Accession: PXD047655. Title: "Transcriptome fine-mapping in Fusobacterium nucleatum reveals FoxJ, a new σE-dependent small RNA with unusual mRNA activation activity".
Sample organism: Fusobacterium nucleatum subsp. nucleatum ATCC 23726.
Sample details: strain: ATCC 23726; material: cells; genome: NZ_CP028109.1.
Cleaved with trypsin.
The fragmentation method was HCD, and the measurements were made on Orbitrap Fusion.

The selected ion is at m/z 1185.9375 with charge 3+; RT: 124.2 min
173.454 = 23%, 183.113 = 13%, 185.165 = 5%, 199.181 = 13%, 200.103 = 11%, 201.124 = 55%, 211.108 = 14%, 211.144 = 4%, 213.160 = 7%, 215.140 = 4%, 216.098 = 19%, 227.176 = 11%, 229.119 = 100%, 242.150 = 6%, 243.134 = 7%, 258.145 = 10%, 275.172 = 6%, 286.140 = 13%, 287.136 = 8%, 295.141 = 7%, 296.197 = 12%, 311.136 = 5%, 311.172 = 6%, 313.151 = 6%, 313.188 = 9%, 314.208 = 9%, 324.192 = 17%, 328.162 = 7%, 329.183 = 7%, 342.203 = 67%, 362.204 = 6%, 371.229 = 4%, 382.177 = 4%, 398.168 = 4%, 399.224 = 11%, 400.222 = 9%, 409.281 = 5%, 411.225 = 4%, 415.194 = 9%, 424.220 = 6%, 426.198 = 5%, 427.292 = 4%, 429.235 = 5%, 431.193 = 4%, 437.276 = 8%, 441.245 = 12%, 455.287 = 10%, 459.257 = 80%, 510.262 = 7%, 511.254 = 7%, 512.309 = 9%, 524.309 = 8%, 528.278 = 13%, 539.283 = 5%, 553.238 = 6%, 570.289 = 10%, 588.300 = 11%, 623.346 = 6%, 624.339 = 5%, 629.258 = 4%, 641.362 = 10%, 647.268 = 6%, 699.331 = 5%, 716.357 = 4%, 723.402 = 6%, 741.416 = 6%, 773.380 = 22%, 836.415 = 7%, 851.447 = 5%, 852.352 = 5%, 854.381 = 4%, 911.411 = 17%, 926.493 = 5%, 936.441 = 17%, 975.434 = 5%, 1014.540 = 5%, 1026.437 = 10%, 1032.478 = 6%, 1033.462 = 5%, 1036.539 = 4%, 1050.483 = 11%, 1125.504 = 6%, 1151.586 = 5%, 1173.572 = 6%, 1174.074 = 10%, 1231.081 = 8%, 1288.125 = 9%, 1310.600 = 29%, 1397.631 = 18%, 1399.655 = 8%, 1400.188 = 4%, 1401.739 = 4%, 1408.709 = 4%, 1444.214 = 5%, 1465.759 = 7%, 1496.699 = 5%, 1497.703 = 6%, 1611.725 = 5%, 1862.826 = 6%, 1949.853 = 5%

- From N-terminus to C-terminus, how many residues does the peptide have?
  A total of 33 residues.

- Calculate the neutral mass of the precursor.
  It is 3554.791 Da, since (m/z − 1.00728) × 3 gives that value.

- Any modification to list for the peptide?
  No.

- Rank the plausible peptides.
  EVIISQAQLIDGLILSGGHDVSPYNYGQEPSQK
Confidence: very high, 99%
Alternatives: none found

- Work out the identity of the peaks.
  229.12 -> b2, 459.26 -> y4, 342.20 -> b3, 201.12 -> a2, 1310.60 -> y11, 773.38 -> y7, 216.10 -> int SQ, 1397.63 -> y12, 936.44 -> y8, 324.19 -> b3-H2O, 211.11 -> b2-H2O, 199.18 -> int II-CO, 286.14 -> y5-NH3^2, 441.25 -> y4-H2O, 399.22 -> int LIDG, 588.30 -> y5, 227.18 -> int II, 200.10 -> int QA, 1050.48 -> y9, 455.29 -> b4, 570.29 -> y5-H2O, 258.15 -> y2-NH3, 1174.07 -> y22^2 iso1, 415.19 -> int SQAQ, 400.22 -> int ISQA, 314.21 -> a3, 313.19 -> int AQL, 287.14 -> int SQA, 524.31 -> b5-H2O, 1231.08 -> y23^2, 437.28 -> b4-H2O, 329.18 -> int ISQ, 213.16 -> int VI, 295.14 -> int PSQ-H2O, 328.16 -> int QAQ, 723.40 -> b7-H2O, 362.20 -> y3, 313.15 -> int PSQ, 1862.83 -> y17, 242.15 -> int QL, 1497.70 -> y13 iso1, 741.42 -> b7, 311.17 -> int ISQ-H2O, 275.17 -> y2, 1032.48 -> y9-H2O, 1173.57 -> y22^2, 1611.73 -> y14, 1496.70 -> y13, 975.43 -> y18^2, 1949.85 -> y18, 1033.46 -> y9-NH3, 185.17 -> int VI-CO, 427.29 -> a4, 371.23 -> int ILSG, 716.36 -> y6

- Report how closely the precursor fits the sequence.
  Since the calculated m/z is 1185.9370, the error works out to +0.4 ppm.